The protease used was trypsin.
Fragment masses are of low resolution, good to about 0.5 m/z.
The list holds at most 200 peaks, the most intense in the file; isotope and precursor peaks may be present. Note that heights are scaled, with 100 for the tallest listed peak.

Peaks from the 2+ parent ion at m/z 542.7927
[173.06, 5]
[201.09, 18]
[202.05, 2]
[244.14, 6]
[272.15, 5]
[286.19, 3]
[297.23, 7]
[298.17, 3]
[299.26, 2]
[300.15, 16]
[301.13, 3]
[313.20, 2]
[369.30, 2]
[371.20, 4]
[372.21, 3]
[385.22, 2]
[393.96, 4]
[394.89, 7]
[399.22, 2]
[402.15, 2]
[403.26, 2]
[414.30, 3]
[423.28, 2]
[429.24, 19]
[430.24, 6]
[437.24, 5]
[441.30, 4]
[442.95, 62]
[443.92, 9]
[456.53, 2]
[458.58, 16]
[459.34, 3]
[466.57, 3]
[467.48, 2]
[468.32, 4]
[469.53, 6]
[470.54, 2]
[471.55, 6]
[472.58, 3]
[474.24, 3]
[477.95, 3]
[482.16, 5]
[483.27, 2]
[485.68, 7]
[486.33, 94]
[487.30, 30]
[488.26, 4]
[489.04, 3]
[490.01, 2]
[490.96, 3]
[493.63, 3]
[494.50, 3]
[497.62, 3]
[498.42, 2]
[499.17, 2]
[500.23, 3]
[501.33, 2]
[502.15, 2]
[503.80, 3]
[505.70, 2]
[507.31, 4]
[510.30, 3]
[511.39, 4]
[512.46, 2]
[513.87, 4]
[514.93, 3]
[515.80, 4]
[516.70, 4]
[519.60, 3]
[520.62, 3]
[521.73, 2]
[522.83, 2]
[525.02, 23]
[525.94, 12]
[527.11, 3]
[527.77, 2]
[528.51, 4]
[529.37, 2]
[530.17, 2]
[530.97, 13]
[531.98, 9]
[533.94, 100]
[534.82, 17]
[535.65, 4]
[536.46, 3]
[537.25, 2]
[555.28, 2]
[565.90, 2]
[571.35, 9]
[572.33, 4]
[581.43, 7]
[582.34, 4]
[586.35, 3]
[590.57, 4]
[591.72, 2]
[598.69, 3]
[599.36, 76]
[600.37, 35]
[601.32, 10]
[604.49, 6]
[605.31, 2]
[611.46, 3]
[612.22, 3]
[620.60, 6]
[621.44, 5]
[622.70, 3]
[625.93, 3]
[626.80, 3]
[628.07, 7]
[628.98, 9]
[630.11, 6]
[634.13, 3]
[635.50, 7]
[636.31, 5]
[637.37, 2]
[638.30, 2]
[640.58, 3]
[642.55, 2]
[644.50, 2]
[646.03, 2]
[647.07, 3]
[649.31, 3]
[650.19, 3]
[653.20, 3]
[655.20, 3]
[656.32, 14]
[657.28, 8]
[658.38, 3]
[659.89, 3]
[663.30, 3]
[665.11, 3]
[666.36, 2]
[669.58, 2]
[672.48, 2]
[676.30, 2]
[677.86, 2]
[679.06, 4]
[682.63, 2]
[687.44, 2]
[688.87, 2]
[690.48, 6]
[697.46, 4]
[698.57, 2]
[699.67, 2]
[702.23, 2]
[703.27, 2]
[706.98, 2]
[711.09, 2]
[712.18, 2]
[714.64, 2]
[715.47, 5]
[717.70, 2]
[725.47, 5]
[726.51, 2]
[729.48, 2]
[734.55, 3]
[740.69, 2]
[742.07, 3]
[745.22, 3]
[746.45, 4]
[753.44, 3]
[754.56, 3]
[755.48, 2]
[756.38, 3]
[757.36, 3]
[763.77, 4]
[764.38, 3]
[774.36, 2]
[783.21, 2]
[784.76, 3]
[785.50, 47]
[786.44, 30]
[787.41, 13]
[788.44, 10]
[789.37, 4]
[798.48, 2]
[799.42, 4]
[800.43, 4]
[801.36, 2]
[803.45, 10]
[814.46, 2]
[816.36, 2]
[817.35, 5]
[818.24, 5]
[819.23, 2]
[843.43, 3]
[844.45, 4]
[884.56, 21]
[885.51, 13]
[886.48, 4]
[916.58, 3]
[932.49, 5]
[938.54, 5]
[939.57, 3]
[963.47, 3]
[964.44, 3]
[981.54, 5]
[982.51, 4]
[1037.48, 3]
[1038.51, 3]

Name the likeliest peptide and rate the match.
1) AEVWLGPGQK [secure, 99%]

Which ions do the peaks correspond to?
y4 at 429.24, y5 at 486.33, y6 at 599.36, y7 at 785.50, y8 at 884.56, y8²⁺ at 442.95, b2 at 201.09, b3 at 300.15, b6 at 656.32, b7 at 753.44, b9 at 938.54, a3 at 272.15, a5 at 571.35, p-H2O²⁺ at 533.94, y4 isotope at 430.24, y5 isotope at 487.30, y6 isotope at 600.37, b6 isotope at 657.28, y7 isotope at 786.44, y8 isotope at 885.51, b9 isotope at 939.57

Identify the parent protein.
VOC domain-containing protein (CHLRE_09g400293v5, A0A2K3DEY0), residues 338 to 347.

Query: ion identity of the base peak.
The signal at m/z 533.94 is annotated p-H2O²⁺: the whole peptide after loss of water.